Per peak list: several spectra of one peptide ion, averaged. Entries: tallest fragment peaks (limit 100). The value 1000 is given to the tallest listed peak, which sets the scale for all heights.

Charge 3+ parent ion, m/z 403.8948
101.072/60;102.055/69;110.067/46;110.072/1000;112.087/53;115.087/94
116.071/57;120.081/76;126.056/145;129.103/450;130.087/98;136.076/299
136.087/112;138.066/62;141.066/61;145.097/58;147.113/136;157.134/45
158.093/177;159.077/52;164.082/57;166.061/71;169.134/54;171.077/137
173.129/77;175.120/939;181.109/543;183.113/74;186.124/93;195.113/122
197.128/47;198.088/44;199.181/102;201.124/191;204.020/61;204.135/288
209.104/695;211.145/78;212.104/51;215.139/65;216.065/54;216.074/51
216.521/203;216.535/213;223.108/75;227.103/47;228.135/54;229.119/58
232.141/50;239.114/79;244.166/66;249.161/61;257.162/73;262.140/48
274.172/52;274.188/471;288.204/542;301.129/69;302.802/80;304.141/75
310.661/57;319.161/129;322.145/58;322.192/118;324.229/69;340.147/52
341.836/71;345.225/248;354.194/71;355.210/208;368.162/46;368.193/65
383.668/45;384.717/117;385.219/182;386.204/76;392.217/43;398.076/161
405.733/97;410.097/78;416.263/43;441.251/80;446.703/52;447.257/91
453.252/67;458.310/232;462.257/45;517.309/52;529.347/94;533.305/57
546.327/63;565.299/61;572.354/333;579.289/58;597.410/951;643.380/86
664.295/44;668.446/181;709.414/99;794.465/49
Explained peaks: 101.07 a1+; 110.07 immonium H; 112.09 immonium R-NH3; 158.09 y1-NH3+; 175.12 y1+; 198.09 b2-H2O+; 257.16 y2-NH3+; 274.19 y2+; 310.66 b6-H2O++; 345.23 y3+; 355.21 y6++; 405.73 y7++; 441.25 y8++; 458.31 y4+; 572.35 y5+; 709.41 y6+
Rank 1: QSLATHNIAVR, high, 99%
Mods: none; Calculated mass: 1208.6626 Da

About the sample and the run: Species sampled: Escherichia coli. Peptides were fragmented with HCD.